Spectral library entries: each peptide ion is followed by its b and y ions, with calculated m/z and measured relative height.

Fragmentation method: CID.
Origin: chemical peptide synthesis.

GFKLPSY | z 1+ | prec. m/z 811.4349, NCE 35
<pre>
333.192 ... 0.09 = b3
366.166 ... 0.09 = y3
446.276 ... 1.00 = b4
479.250 ... 0.15 = y4
543.329 ... 0.02 = b5
607.345 ... 0.06 = y5
630.361 ... 0.09 = b6
</pre>

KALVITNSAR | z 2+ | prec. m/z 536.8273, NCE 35
<pre>
175.119 ... 0.04 = y1
200.139 ... 0.05 = b2
246.156 ... 0.02 = y2
313.223 ... 0.08 = b3
313.715 ... 0.02 = b6^2
333.188 ... 0.03 = y3
370.737 ... 0.03 = b7^2
380.719 ... 0.01 = y7^2
412.292 ... 0.30 = b4
447.231 ... 0.11 = y4
472.780 ... 0.02 = y9^2
525.376 ... 0.20 = b5
548.279 ... 0.49 = y5
626.424 ... 0.05 = b6
661.363 ... 1.00 = y6
740.466 ... 0.02 = b7
760.431 ... 0.55 = y7
827.499 ... 0.01 = b8
873.515 ... 0.55 = y8
898.536 ... 0.04 = b9
944.552 ... 0.54 = y9
</pre>

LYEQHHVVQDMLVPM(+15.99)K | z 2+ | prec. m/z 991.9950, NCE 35
<pre>
391.201 ... 0.47 = y3
490.269 ... 0.04 = y4
625.302 ... 0.04 = b10^2
671.315 ... 0.10 = b5
690.822 ... 0.03 = b11^2
725.371 ... 0.04 = y12^2
734.394 ... 0.10 = y6
747.364 ... 0.04 = b12^2
789.400 ... 0.01 = y13^2
796.898 ... 0.03 = b13^2
808.374 ... 0.09 = b6
845.424 ... 0.04 = b14^2
849.421 ... 0.03 = y7
853.921 ... 0.03 = y14^2
907.442 ... 0.18 = b7
918.942 ... 0.01 = b15^2
977.479 ... 0.03 = y8
1006.510 ... 0.04 = b8
1076.548 ... 0.12 = y9
1134.569 ... 0.03 = b9
1175.616 ... 0.07 = y10
1249.596 ... 0.19 = b10
1312.675 ... 0.10 = y11
1380.636 ... 0.04 = b11
1449.734 ... 0.03 = y12
1493.721 ... 0.13 = b12
1592.789 ... 1.00 = b13
</pre>

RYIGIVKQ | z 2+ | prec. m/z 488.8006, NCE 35
<pre>
147.076 ... 0.17 = y1
275.171 ... 0.19 = y2
320.172 ... 0.01 = b2
374.240 ... 0.11 = y3
415.766 ... 0.03 = b7^2
433.256 ... 0.06 = b3
544.345 ... 0.04 = y5
603.361 ... 0.42 = b5
702.430 ... 1.00 = b6
820.493 ... 0.01 = y7
830.525 ... 0.74 = b7
</pre>

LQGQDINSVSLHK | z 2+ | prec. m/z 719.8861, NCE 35
<pre>
242.150 ... 0.11 = b2
284.172 ... 0.09 = y2
299.171 ... 0.03 = b3
397.256 ... 0.03 = y3
427.230 ... 0.03 = b4
484.288 ... 0.25 = y4
506.775 ... 0.01 = y9^2
542.257 ... 0.09 = b5
570.804 ... 0.02 = y10^2
583.356 ... 0.06 = y5
599.315 ... 1.00 = y11^2
646.833 ... 0.07 = b12^2
655.341 ... 0.20 = b6
663.344 ... 0.11 = y12^2
670.388 ... 0.12 = y6
769.384 ... 0.02 = b7
784.431 ... 0.29 = y7
856.416 ... 0.02 = b8
897.515 ... 0.19 = y8
955.484 ... 0.07 = b9
1012.542 ... 0.22 = y9
1042.516 ... 0.01 = b10
1140.601 ... 0.02 = y10
1155.600 ... 0.07 = b11
1197.622 ... 0.53 = y11
1292.659 ... 0.08 = b12
</pre>

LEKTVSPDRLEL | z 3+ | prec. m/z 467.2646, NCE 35
<pre>
243.134 ... 0.12 = b2
329.692 ... 0.12 = b6^2
371.708 ... 1.00 = y6^2
378.219 ... 0.01 = b7^2
415.224 ... 0.20 = y7^2
435.732 ... 0.02 = b8^2
513.783 ... 0.05 = b9^2
530.330 ... 0.03 = y4
570.325 ... 0.10 = b10^2
571.345 ... 0.09 = b5
579.330 ... 0.38 = y10^2
634.846 ... 0.39 = b11^2
643.851 ... 0.52 = y11^2
645.357 ... 0.08 = y5
658.377 ... 0.24 = b6
742.409 ... 0.41 = y6
829.441 ... 0.03 = y7
1026.558 ... 0.02 = b9
</pre>

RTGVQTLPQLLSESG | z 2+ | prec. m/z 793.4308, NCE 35
<pre>
379.146 ... 0.04 = y4
414.246 ... 0.02 = b4
492.230 ... 0.04 = y5
542.305 ... 0.03 = b5
547.819 ... 0.05 = b10^2
604.362 ... 0.13 = b11^2
605.314 ... 0.06 = y6
643.352 ... 0.05 = b6
647.878 ... 0.07 = b12^2
712.399 ... 0.15 = b13^2
733.373 ... 0.03 = y7
755.915 ... 0.18 = b14^2
756.436 ... 1.00 = b7
830.425 ... 0.72 = y8
943.509 ... 0.04 = y9
981.548 ... 0.06 = b9
1044.557 ... 0.02 = y10
1094.632 ... 0.12 = b10
1172.616 ... 0.02 = y11
1207.716 ... 0.27 = b11
1294.748 ... 0.05 = b12
</pre>

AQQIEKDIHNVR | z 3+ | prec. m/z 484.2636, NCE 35
<pre>
175.119 ... 0.02 = y1
200.103 ... 0.17 = b2
263.148 ... 0.28 = y4^2
274.187 ... 0.04 = y2
319.690 ... 1.00 = y5^2
328.162 ... 0.06 = b3
377.204 ... 0.03 = y6^2
388.230 ... 0.27 = y3
407.209 ... 0.04 = b7^2
441.246 ... 0.23 = b4
463.751 ... 0.29 = b8^2
505.773 ... 0.26 = y8^2
525.289 ... 0.16 = y4
532.280 ... 0.07 = b9^2
562.315 ... 0.44 = y9^2
570.288 ... 0.03 = b5
589.302 ... 0.02 = b10^2
626.344 ... 0.75 = y10^2
638.373 ... 0.05 = y5
690.373 ... 0.02 = y11^2
698.383 ... 0.03 = b6
753.400 ... 0.03 = y6
813.410 ... 0.53 = b7
881.495 ... 0.01 = y7
926.494 ... 0.06 = b8
</pre>

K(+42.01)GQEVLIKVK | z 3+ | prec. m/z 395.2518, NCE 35
<pre>
147.113 ... 0.04 = y1
228.134 ... 0.07 = b2
243.121 ... 0.03 = b4^2
244.184 ... 0.10 = y4^2
246.181 ... 0.10 = y2
292.656 ... 0.07 = b5^2
300.726 ... 0.34 = y5^2
349.198 ... 0.04 = b6^2
350.260 ... 0.39 = y6^2
356.193 ... 0.11 = b3
374.276 ... 0.25 = y3
405.740 ... 0.04 = b7^2
414.781 ... 0.02 = y7^2
469.787 ... 0.09 = b8^2
478.811 ... 0.05 = y8^2
485.235 ... 0.74 = b4
487.360 ... 1.00 = y4
507.321 ... 0.15 = y9^2
519.321 ... 0.05 = b9^2
584.304 ... 0.66 = b5
600.444 ... 0.79 = y5
697.388 ... 0.13 = b6
699.513 ... 0.04 = y6
810.472 ... 0.05 = b7
828.555 ... 0.02 = y7
</pre>

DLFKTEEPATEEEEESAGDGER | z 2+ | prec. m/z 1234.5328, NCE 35
<pre>
361.183 ... 0.10 = y3
376.187 ... 0.02 = b3
504.282 ... 0.02 = b4
533.231 ... 0.04 = y5
604.269 ... 0.03 = y6
605.329 ... 0.05 = b5
691.301 ... 0.12 = y7
734.372 ... 0.06 = b6
803.329 ... 0.03 = y15^2
820.343 ... 0.08 = y8
863.415 ... 0.21 = b7
949.386 ... 0.09 = y9
960.467 ... 0.01 = b8
1031.504 ... 0.03 = b9
1046.943 ... 0.23 = y19^2
1078.428 ... 0.09 = y10
1120.477 ... 0.17 = y20^2
1132.552 ... 0.03 = b10
1177.019 ... 0.38 = y21^2
1207.471 ... 0.12 = y11
1261.595 ... 0.03 = b11
1336.514 ... 0.10 = y12
1390.637 ... 0.03 = b12
1437.561 ... 0.11 = y13
1508.598 ... 0.05 = y14
1519.680 ... 0.03 = b13
1605.651 ... 1.00 = y15
1648.722 ... 0.03 = b14
1734.694 ... 0.18 = y16
1777.765 ... 0.05 = b15
1863.736 ... 0.10 = y17
1864.797 ... 0.10 = b16
1935.834 ... 0.02 = b17
1964.784 ... 0.16 = y18
1992.856 ... 0.02 = b18
</pre>

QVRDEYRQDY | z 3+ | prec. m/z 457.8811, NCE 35
<pre>
182.081 ... 0.64 = y1
297.108 ... 0.27 = y2
372.669 ... 0.09 = y5^2
425.167 ... 0.18 = y3
437.190 ... 0.36 = y6^2
538.268 ... 0.18 = b8^2
572.755 ... 0.55 = y8^2
581.268 ... 0.27 = y4
595.781 ... 1.00 = b9^2
622.289 ... 0.09 = y9^2
744.331 ... 0.18 = y5
873.374 ... 0.27 = y6
</pre>

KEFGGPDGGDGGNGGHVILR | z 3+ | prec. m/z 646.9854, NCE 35
<pre>
201.147 ... 0.02 = y3^2
231.621 ... 0.03 = b4^2
250.681 ... 0.04 = y4^2
258.145 ... 0.08 = b2
260.132 ... 0.02 = b5^2
288.203 ... 0.15 = y2
308.658 ... 0.04 = b6^2
319.211 ... 0.18 = y5^2
347.722 ... 0.03 = y6^2
366.172 ... 0.05 = b7^2
376.232 ... 0.26 = y7^2
394.682 ... 0.03 = b8^2
401.287 ... 0.42 = y3
405.213 ... 0.08 = b3
423.193 ... 0.03 = b9^2
433.254 ... 0.21 = y8^2
462.235 ... 0.22 = b4
480.707 ... 0.07 = b10^2
490.275 ... 0.87 = y10^2
500.355 ... 0.64 = y4
509.217 ... 0.13 = b11^2
519.256 ... 0.25 = b5
537.728 ... 0.12 = b12^2
547.789 ... 0.22 = y11^2
576.299 ... 0.10 = y12^2
594.749 ... 0.13 = b13^2
604.810 ... 0.62 = y13^2
616.309 ... 0.11 = b6
623.260 ... 0.14 = b14^2
637.414 ... 1.00 = y5
694.436 ... 0.19 = y6
710.850 ... 0.37 = y15^2
720.300 ... 0.64 = b16^2
731.336 ... 0.52 = b7
739.361 ... 0.26 = y16^2
751.457 ... 0.32 = y7
767.871 ... 0.54 = y17^2
769.835 ... 0.26 = b17^2
788.357 ... 0.05 = b8
826.377 ... 0.18 = b18^2
841.406 ... 0.78 = y18^2
845.379 ... 0.05 = b9
865.500 ... 0.18 = y8
882.919 ... 0.22 = b19^2
905.927 ... 0.76 = y19^2
922.522 ... 0.08 = y9
960.406 ... 0.35 = b10
979.543 ... 0.22 = y10
1017.427 ... 0.07 = b11
1074.449 ... 0.09 = b12
1094.570 ... 0.04 = y11
1151.592 ... 0.01 = y12
1188.492 ... 0.03 = b13
1208.613 ... 0.07 = y13
1245.513 ... 0.02 = b14
1302.535 ... 0.07 = b15
</pre>

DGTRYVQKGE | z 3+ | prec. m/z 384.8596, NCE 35
<pre>
173.056 ... 0.08 = b2
231.121 ... 0.06 = y4^2
274.103 ... 0.08 = b3
280.656 ... 0.08 = y5^2
297.138 ... 0.03 = b5^2
333.177 ... 0.42 = y3
346.672 ... 0.39 = b6^2
362.187 ... 0.44 = y6^2
410.701 ... 0.03 = b7^2
440.238 ... 0.22 = y7^2
461.235 ... 1.00 = y4
474.749 ... 0.06 = b8^2
490.762 ... 0.50 = y8^2
503.259 ... 0.06 = b9^2
519.272 ... 0.19 = y9^2
560.304 ... 0.06 = y5
</pre>